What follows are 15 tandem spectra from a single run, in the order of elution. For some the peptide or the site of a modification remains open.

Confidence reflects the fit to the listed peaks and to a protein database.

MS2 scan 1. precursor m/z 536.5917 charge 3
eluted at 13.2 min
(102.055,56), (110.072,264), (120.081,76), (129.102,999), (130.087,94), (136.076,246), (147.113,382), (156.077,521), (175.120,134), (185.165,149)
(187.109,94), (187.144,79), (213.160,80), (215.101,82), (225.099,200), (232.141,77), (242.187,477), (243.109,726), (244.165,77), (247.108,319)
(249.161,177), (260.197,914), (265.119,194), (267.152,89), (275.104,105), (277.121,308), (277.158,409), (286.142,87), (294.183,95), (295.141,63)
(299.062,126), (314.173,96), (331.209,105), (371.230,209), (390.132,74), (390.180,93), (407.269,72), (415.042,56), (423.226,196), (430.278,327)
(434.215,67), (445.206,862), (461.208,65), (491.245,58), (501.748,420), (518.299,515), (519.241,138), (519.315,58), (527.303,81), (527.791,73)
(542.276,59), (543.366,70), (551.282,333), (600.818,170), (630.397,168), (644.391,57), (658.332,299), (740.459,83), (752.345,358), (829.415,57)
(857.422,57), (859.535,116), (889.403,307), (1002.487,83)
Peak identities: 175.120 y1, 752.345 y6, 889.403 y7, 445.206 y7 2+, 1002.487 y8, 501.748 y8 2+, 551.282 y9 2+, 600.818 y10 2+, 658.332 y11 2+, 275.104 b2-H2O, 390.132 b3-H2O, 102.055 a1, 265.119 a2, 314.173 int. DVV, 110.072 immonium H, 136.076 immonium Y
Proposed peptide: EYDVVIHGH(ox)THER
Conf.: 0.65
Could also be: EYDVVIHGHTH(ox)ER - 0.10

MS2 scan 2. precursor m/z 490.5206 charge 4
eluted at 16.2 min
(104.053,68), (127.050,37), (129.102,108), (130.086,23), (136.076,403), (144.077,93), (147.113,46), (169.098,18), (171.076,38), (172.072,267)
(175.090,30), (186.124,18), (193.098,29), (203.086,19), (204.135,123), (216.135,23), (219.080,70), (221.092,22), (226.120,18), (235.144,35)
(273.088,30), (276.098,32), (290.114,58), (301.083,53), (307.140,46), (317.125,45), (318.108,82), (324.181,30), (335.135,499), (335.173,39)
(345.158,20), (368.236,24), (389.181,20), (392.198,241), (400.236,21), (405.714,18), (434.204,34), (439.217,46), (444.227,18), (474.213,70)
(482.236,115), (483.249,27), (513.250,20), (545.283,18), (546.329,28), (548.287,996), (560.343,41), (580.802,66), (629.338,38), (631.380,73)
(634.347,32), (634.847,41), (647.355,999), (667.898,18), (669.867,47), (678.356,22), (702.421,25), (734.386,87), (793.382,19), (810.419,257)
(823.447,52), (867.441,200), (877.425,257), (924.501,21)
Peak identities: 147.113 y1, 560.343 y5, 631.380 y6, 702.421 y7, 400.236 y8 2+, 216.135 b2, 678.356 b6, 793.382 b7, 545.283 b10 2+, 580.802 b11 2+, 629.338 b12 2+, 129.102 y1-H2O, 130.086 y1-NH3, 924.501 y10-NH3
Proposed peptide: SKFDTVDKPAAPAAATQLK
Conf.: 0.90
Could also be: none
Error: +3.1 ppm
Bonds covered: 9 of 18
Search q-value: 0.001
Taxon: Methanococcus maripaludis

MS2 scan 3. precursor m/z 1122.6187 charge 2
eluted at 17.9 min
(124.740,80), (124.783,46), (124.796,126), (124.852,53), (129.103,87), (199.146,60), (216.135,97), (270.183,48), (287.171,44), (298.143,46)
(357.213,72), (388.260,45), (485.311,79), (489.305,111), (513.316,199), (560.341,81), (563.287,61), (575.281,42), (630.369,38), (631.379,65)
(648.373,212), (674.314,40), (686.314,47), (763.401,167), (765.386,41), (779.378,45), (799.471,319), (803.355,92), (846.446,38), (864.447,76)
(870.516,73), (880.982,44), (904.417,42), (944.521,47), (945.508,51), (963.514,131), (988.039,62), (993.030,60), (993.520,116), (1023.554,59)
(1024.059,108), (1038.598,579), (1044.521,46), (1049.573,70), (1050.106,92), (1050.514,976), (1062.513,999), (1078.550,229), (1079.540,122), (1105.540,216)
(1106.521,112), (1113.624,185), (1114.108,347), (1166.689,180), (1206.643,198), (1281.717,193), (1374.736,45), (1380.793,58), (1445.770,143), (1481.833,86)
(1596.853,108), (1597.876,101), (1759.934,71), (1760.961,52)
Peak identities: -
Proposed peptide: unknown

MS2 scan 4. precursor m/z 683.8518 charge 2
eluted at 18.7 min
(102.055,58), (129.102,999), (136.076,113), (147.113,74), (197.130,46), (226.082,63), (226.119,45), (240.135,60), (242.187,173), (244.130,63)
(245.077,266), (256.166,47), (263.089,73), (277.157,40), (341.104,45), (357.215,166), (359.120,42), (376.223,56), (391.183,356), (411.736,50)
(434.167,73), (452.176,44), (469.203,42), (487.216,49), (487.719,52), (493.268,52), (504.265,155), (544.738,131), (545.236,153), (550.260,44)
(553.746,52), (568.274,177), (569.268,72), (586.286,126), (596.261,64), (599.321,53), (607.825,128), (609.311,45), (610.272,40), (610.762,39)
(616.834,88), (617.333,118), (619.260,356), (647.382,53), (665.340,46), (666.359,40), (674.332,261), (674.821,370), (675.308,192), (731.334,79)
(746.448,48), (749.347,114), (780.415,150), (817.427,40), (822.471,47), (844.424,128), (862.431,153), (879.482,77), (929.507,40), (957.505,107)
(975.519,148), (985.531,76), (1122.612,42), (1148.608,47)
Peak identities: 263.089 y2, 391.183 y3, 504.265 y4, 780.415 y6, 879.482 y7, 1122.612 y9, 359.120 b3, 487.216 b4, 586.286 b5, 749.347 b6, 862.431 b7, 975.519 b8, 616.834 b10 2+, 245.077 y2-H2O, 226.082 b2-H2O, 341.104 b3-H2O, 469.203 b4-H2O, 568.274 b5-H2O, 731.334 b6-H2O, 844.424 b7-H2O, 957.505 b8-H2O, 607.825 b10-H2O 2+, 102.055 a1, 242.187 int. LK, 244.130 int. DK, 277.157 int. YI, 376.223 int. VYI, 136.076 immonium Y, 617.333 b10 2+ M+1
Proposed peptide: ENDKVYILKED picked at isotope +1
Conf.: 0.99
Could also be: none
Bonds covered: 9 of 10
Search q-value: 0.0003
Taxon: Methanococcus maripaludis

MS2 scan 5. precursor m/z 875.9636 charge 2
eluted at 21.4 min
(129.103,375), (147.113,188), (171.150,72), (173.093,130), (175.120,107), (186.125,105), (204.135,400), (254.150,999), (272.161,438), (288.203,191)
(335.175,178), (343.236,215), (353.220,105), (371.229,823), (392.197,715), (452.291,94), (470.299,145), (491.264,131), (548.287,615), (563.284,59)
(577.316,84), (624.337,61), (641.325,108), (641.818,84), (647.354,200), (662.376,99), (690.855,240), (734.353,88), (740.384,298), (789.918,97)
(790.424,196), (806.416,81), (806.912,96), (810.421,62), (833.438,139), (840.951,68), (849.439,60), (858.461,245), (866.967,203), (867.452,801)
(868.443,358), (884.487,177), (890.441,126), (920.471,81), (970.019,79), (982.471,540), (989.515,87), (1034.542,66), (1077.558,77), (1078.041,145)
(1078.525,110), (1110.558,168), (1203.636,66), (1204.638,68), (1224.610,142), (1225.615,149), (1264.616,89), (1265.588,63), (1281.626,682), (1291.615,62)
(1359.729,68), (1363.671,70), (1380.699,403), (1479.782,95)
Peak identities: 147.113 y1, 204.135 y2, 335.175 y3, 392.197 y4, 491.264 y5, 548.287 y6, 647.354 y7, 810.421 y8, 867.452 y9, 982.471 y10, 1110.558 y11, 1224.610 y12, 1281.626 y13, 641.325 y13 2+, 1380.699 y14, 690.855 y14 2+, 1479.782 y15, 740.384 y15 2+, 789.918 y16 2+, 173.093 b2, 272.161 b3, 371.229 b4, 470.299 b5, 884.487 b9, 1203.636 b12, 1359.729 b14, 129.103 y1-H2O, 186.125 y2-H2O, 1264.616 y13-NH3, 1363.671 y14-NH3, 254.150 b3-H2O, 353.220 b4-H2O, 452.291 b5-H2O, 624.337 b7-NH3, 343.236 a4, 866.967 p-H2O 2+, 1204.638 b12 M+1, 1225.615 y12 M+1
Proposed peptide: ATVVVGNKN(deam)GYVGVGMGK
Conf.: 0.99
Could also be: none
Error: +2.4 ppm
Bonds covered: 16 of 17
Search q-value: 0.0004
Taxon: Methanococcus maripaludis

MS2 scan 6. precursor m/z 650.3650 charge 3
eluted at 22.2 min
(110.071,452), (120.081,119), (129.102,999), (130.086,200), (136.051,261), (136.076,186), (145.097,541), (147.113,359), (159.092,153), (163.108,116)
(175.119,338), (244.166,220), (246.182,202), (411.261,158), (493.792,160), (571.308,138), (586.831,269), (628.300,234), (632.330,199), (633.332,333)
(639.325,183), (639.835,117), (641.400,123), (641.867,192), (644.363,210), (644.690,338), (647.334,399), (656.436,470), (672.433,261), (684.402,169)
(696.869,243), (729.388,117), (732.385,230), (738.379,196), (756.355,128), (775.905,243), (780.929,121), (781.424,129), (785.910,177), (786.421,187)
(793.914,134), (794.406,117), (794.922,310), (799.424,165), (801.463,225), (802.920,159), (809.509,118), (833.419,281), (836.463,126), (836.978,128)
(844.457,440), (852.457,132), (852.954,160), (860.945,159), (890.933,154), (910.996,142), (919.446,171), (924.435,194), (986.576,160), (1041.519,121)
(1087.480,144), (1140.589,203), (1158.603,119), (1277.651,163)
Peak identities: 147.113 y1, 246.182 y2, 656.436 y6, 910.996 y16 2+, 571.308 b5, 684.402 b6, 799.424 b7, 1041.519 b9, 1140.589 b10, 647.334 b11 2+, 802.920 b14 2+, 852.457 b15 2+, 129.102 y1-H2O, 130.086 y1-NH3, 781.424 b7-H2O, 793.914 b14-H2O 2+, 794.406 b14-NH3 2+, 644.363 p-H2O 3+, 644.690 p-NH3 3+, 411.261 int. PTIV, 110.071 immonium H, 852.954 b15 2+ M+1
Proposed peptide: KAEELLDQNVH(ox)PTIVVK
Conf.: 0.65
Could also be: KAEELLDQNVHP(ox)TIVVK - 0.05

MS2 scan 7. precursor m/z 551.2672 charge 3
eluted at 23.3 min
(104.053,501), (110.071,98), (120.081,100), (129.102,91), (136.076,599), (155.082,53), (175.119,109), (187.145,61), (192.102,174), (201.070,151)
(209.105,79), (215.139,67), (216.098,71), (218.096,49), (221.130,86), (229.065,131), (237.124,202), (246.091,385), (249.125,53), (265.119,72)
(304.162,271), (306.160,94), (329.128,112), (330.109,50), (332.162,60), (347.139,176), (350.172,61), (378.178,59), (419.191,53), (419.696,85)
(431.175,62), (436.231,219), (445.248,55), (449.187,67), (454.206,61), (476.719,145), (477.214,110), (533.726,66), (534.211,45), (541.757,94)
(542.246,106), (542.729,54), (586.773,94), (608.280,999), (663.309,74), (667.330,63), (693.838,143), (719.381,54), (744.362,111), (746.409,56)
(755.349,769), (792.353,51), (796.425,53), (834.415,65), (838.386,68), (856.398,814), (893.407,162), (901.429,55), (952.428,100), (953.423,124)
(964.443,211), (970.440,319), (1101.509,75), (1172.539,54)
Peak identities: 175.119 y1, 304.162 y2, 419.191 y3, 663.309 y5, 332.162 y5 2+, 792.353 y6, 893.407 y7, 964.443 y8, 1101.509 y9, 1172.539 y10, 586.773 y10 2+, 693.838 y12 2+, 744.362 y13 2+, 265.119 b2, 542.246 y9-H2O 2+, 237.124 a2, 104.053 immonium M, 110.071 immonium H, 136.076 immonium Y
Proposed peptide: YTTIAHATEIMDER picked at isotope +1
Conf.: 0.99
Could also be: none
Bonds covered: 11 of 13
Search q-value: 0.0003
Taxon: Methanococcus maripaludis

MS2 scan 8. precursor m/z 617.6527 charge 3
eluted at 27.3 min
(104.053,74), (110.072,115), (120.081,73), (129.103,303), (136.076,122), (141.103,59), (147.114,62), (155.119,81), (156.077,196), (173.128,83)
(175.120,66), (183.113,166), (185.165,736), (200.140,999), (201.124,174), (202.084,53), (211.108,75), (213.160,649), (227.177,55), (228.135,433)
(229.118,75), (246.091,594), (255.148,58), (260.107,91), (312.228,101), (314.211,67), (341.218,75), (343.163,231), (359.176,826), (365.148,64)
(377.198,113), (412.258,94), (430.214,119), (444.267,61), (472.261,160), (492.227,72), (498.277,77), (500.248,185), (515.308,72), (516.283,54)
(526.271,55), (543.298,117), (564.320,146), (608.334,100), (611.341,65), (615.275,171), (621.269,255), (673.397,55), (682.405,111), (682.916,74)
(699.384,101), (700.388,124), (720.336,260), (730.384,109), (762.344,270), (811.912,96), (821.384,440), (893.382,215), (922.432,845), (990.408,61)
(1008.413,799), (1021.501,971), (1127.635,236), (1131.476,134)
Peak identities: 147.114 y1, 1127.635 y10, 564.320 y10 2+, 730.384 y13 2+, 811.912 y14 2+, 228.135 b2, 129.103 y1-H2O, 211.108 b2-NH3, 200.140 a2, 104.053 immonium M, 136.076 immonium Y
Proposed peptide: LNYSNMPDEKIVEGIK picked at isotope +1
Conf.: 0.60
Could also be: none

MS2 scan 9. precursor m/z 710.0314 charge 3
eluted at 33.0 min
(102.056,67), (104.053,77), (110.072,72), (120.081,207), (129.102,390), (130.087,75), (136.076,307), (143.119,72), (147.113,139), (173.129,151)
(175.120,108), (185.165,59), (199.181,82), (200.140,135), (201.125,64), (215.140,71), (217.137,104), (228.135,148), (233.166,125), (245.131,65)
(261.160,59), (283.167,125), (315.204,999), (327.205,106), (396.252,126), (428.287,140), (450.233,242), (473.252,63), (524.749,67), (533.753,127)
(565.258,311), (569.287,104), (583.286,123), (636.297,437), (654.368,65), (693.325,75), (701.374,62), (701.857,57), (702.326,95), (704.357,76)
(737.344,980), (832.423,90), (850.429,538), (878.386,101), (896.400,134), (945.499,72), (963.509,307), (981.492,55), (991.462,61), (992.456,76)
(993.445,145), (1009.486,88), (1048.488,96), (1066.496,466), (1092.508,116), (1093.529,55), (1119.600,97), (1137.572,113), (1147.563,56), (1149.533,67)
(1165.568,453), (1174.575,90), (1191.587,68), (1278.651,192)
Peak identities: 175.120 y1, 450.233 y4, 565.258 y5, 636.297 y6, 737.344 y7, 850.429 y8, 963.509 y9, 1119.600 y11, 896.400 b7, 1009.486 b8, 1066.496 b9, 533.753 b9 2+, 1165.568 b10, 583.286 b10 2+, 1278.651 b11, 832.423 y8-H2O, 945.499 y9-H2O, 473.252 y9-H2O 2+, 878.386 b7-H2O, 991.462 b8-H2O, 992.456 b8-NH3, 1048.488 b9-H2O, 524.749 b9-H2O 2+, 1147.563 b10-H2O, 102.056 a1, 1137.572 a10, 704.357 p-NH3 3+, 215.140 int. LT, 228.135 int. GLG, 327.205 int. GLGV, 120.081 immonium F, 136.076 immonium Y
Proposed peptide: EYFRDQGLGVLLTADSTSR
Conf.: 0.99
Could also be: none
Error: +6.0 ppm
Bonds covered: 10 of 18
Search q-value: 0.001
Taxon: Methanococcus maripaludis

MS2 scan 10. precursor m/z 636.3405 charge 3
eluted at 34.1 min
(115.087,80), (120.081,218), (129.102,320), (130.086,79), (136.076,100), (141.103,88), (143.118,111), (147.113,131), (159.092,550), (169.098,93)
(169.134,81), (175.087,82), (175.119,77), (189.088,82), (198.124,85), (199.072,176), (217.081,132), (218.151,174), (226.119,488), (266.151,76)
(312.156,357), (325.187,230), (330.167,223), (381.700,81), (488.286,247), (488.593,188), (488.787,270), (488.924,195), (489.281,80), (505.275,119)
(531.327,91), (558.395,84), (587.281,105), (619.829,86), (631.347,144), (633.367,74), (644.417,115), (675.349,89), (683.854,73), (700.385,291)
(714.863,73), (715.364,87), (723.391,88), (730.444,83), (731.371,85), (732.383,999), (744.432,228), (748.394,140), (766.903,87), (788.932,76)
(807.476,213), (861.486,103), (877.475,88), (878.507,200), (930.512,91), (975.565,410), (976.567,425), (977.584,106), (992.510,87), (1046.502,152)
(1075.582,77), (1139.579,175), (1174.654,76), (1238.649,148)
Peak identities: 147.113 y1, 218.151 y2, 558.395 y5, 730.444 y7, 877.475 y8, 992.510 y9, 1139.579 y10, 1238.649 y11, 619.829 y11 2+, 683.854 y12 2+, 732.383 y13 2+, 788.932 y14 2+, 217.081 b2, 330.167 b3, 129.102 y1-H2O, 130.086 y1-NH3, 1075.582 y10-CH4SO, 1174.654 y11-CH4SO, 675.349 y12-NH3 2+, 700.385 y13-CH4SO 2+, 199.072 b2-H2O, 312.156 b3-H2O, 189.088 a2, 325.187 int. PQV, 587.281 int. PQVFD, 120.081 immonium F
Proposed peptide: ESLLPQVFDM(ox)GDKLVAK picked at isotope +1
Conf.: 0.99
Could also be: none
Bonds covered: 12 of 16
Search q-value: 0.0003
Taxon: Methanococcus maripaludis

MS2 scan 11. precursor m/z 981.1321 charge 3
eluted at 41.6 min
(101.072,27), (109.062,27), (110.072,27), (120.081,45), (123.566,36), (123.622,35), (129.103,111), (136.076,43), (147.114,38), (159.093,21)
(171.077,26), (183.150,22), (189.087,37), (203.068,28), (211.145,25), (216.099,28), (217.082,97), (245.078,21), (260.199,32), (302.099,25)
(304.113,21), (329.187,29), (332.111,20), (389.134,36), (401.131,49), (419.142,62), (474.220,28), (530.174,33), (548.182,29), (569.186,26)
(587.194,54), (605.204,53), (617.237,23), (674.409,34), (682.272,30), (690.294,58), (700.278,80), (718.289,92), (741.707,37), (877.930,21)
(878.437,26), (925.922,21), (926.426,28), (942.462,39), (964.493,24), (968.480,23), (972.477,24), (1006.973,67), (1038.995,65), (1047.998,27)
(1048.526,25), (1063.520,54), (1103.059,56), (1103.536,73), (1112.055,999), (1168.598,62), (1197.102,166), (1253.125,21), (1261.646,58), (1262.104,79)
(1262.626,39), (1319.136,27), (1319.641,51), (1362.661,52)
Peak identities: 147.114 y1, 260.199 y2, 674.409 y6, 877.930 y14 2+, 942.462 y15 2+, 1006.973 y16 2+, 1063.520 y17 2+, 1112.055 y18 2+, 1168.598 y19 2+, 1197.102 y20 2+, 1319.136 y22 2+, 1362.661 y23 2+, 217.082 b2, 304.113 b3, 419.142 b4, 548.182 b5, 605.204 b6, 718.289 b7, 129.103 y1-H2O, 1103.059 y18-H2O 2+, 1103.536 y18-NH3 2+, 1253.125 y21-NH3 2+, 401.131 b4-H2O, 530.174 b5-H2O, 587.194 b6-H2O, 700.278 b7-H2O, 189.087 a2, 690.294 a7, 183.150 int. LP-CO, 203.068 int. DS, 211.145 int. LP, 245.078 int. DE, 302.099 int. DEG, 332.111 int. SDE, 389.134 int. SDEG, 136.076 immonium Y, 878.437 y14 2+ M+1, 1319.641 y22 2+ M+1
Proposed peptide: TDSDEGLPLEEEMEEYRKDATEILK picked at isotope +1
Conf.: 0.99
Could also be: none
Bonds covered: 13 of 24
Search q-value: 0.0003
Taxon: Methanococcus maripaludis

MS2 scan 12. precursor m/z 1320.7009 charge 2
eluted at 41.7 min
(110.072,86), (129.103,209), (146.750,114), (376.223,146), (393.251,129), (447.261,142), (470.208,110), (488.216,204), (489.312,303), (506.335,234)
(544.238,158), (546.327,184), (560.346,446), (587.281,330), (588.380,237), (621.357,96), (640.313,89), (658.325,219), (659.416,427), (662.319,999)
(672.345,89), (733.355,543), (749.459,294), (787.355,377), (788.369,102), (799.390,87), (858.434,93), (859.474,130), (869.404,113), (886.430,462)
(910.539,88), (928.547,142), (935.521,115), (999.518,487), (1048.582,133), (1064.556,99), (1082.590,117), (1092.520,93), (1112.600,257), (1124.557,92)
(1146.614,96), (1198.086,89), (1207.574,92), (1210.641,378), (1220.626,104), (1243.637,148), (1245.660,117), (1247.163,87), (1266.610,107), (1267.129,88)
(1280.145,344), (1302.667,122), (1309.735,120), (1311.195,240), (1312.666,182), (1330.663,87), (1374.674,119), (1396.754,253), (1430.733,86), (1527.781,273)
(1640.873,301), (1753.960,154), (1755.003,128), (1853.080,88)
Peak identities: 393.251 y3, 506.335 y4, 621.357 y5, 749.459 y6, 935.521 y8, 1082.590 y9, 1210.641 y11, 1309.735 y12, 1396.754 y13, 1527.781 y14, 1640.873 y15, 1753.960 y16, 1048.582 y19 2+, 544.238 b5, 787.355 b7, 886.430 b8, 999.518 b9, 1112.600 b10, 1243.637 b11, 1330.663 b12, 129.103 y1-H2O, 376.223 y3-NH3, 489.312 y4-NH3, 869.404 b8-NH3, 1312.666 b12-H2O, 858.434 a8, 1302.667 a12, 1311.195 p-H2O 2+
Proposed peptide: SLNNDKDVIIMSVGAFADKDLFVK picked at isotope +1
Conf.: 0.99
Could also be: none
Bonds covered: 14 of 23
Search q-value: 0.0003
Taxon: Methanococcus maripaludis

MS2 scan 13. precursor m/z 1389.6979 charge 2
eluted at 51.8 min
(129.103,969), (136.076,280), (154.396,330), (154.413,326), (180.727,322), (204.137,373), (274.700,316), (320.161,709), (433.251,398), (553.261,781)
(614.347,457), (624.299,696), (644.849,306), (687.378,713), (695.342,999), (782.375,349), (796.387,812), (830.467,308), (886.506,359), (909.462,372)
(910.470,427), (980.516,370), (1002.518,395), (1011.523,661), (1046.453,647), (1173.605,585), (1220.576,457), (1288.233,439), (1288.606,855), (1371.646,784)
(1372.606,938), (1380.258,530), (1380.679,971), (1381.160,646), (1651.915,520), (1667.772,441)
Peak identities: 204.137 y2, 553.261 y5, 624.299 y6, 695.342 y7, 796.387 y8, 909.462 y9, 980.516 y10, 1667.772 y16, 320.161 b3, 433.251 b4, 782.375 b7, 910.470 b8, 1011.523 b9, 129.103 y1-H2O, 1380.679 p-NH3 2+, 136.076 immonium Y
Proposed peptide: TFALYGEKTVAENIMEALTAAGYEGK picked at isotope +1
Conf.: 0.98
Could also be: none
Bonds covered: 13 of 25
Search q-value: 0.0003
Taxon: Methanococcus maripaludis

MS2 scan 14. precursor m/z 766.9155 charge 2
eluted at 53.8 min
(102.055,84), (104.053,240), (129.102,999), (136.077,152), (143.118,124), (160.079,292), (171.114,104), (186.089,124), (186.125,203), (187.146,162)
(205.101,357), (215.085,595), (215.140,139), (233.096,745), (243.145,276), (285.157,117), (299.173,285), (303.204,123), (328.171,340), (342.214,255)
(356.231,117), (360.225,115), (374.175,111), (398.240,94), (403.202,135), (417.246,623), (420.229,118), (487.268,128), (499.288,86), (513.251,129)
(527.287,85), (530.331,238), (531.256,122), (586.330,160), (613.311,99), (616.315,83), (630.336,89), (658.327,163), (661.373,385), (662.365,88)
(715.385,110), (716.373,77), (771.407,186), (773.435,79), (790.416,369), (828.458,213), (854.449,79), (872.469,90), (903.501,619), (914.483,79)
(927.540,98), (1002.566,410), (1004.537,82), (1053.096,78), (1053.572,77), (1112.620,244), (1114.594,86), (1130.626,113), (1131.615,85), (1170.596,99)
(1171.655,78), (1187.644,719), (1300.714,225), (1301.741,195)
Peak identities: 303.204 y3, 360.225 y4, 417.246 y5, 530.331 y6, 661.373 y7, 790.416 y8, 903.501 y9, 1002.566 y10, 1130.626 y11, 1187.644 y12, 233.096 b2, 403.202 b4, 531.256 b5, 630.336 b6, 342.214 y4-H2O, 1112.620 y11-H2O, 215.085 b2-H2O, 328.171 b3-H2O, 513.251 b5-H2O, 854.449 b8-H2O, 205.101 a2, 143.118 int. IG-CO, 171.114 int. IG, 186.089 int. GQ, 186.125 int. GK, 187.146 int. TI-CO, 215.140 int. TI, 243.145 int. GGK, 285.157 int. GQV, 299.173 int. IGQ, 356.231 int. IGGK, 374.175 int. LEM, 398.240 int. IGQV, 102.055 immonium E, 104.053 immonium M
Proposed peptide: MTIGQVLEMIGGKVG
Conf.: 0.99
Could also be: none
Error: +4.1 ppm
Bonds covered: 11 of 14
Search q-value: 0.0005
Taxon: Methanococcus maripaludis

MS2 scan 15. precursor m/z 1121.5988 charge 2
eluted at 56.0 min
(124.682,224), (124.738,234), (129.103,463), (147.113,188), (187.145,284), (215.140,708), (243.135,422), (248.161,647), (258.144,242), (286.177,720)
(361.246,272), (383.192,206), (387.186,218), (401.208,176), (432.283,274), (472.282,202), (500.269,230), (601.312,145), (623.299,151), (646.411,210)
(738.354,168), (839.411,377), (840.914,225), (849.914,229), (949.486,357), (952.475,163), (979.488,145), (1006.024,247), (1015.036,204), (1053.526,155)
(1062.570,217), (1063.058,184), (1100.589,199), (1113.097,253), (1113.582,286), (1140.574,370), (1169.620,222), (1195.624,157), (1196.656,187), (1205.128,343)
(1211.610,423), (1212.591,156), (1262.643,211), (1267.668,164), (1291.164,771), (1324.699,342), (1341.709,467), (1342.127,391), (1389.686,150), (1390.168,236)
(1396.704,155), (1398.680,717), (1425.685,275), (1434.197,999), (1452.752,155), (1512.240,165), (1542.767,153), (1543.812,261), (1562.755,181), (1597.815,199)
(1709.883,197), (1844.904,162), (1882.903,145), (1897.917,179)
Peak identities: 147.113 y1, 248.161 y2, 361.246 y3, 432.283 y4, 646.411 y6, 215.140 b2, 286.177 b3, 129.103 y1-H2O, 1006.024 y19-NH3 2+, 187.145 a2, 387.186 int. AISD
Proposed peptide: TLAISDVFEAGEIIDTLAITK plus a sodium ion in place of a proton (+21.982 Da), site not determined
Conf.: 0.40
Could also be: none

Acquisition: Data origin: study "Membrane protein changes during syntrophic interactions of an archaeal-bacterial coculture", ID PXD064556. Species listed for the study: Nitratidesulfovibrio vulgaris str. Hildenborough and Methanococcus maripaludis S2. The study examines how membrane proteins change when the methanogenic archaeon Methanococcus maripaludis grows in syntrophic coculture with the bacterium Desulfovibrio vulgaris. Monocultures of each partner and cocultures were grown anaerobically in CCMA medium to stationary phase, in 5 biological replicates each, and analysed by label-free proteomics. Sample details: treatment: monoculture; material: whole cells; medium: CCMA medium, anaerobic, 37 °C; time: stationary phase. Enzymatic digestion was performed using trypsin. Spectra were acquired by HCD fragmentation; the instrument was Orbitrap Exploris 480.